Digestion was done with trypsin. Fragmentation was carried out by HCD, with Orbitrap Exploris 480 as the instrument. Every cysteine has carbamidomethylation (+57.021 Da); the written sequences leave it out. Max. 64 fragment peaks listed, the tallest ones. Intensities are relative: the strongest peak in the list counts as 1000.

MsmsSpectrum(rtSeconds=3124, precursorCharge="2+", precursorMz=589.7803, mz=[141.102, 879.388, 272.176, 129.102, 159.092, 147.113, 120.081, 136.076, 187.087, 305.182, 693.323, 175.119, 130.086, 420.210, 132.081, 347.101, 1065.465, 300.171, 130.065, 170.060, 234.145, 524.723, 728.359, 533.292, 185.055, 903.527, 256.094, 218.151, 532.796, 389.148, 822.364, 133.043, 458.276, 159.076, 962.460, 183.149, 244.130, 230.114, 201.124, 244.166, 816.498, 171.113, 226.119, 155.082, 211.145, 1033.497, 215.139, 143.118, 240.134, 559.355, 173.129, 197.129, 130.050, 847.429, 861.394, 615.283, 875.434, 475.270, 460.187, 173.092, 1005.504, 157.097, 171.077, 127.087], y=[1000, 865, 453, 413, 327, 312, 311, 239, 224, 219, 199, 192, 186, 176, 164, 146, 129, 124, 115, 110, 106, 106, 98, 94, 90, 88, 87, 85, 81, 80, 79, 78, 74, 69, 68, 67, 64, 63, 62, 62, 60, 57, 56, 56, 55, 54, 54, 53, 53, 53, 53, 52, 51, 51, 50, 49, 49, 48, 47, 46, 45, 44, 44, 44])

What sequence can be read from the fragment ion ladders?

The precursor ion at m/z 589.7803 carries charge 2+, so its neutral mass is 1177.546 Da.

y ladder, starting at 19.018 for water plus a proton, read from the C-terminus:
y1 147.113: +128.095 = K
y2 234.145: +87.032 = S
y3 305.182: +71.037 = A
y4 420.210: +115.028 = D
y5 533.292: +113.082 = L/I
y6 693.323: +160.031 = C(+57.02)
y7 822.364: +129.041 = E
y8 879.388: +57.024 = G
y9 1065.465: +186.077 = W
Last y ion to whole peptide (MH+): 113.09 = L/I

With a calculated mass of 1177.544 Da, LWGECIDASK is the matched peptide. The masses do not tell L from I, so that choice is not read from the ladders.

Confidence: very high
Annotated peaks: 129.102 (y_1-H2O), 130.086 (y_1-NH3), 133.043 (imm. C(cam)), 147.113 (y_1), 159.092 (imm. W), 234.145 (y_2), 272.176 (a_2), 300.171 (b_2), 305.182 (y_3), 347.101 (int GEC), 389.148 (int CID), 420.210 (y_4), 460.187 (int GECI), 524.723 (y_9-NH3++), 533.292 (y_5), 693.323 (y_6), 822.364 (y_7), 879.388 (y_8), 1065.465 (y_9)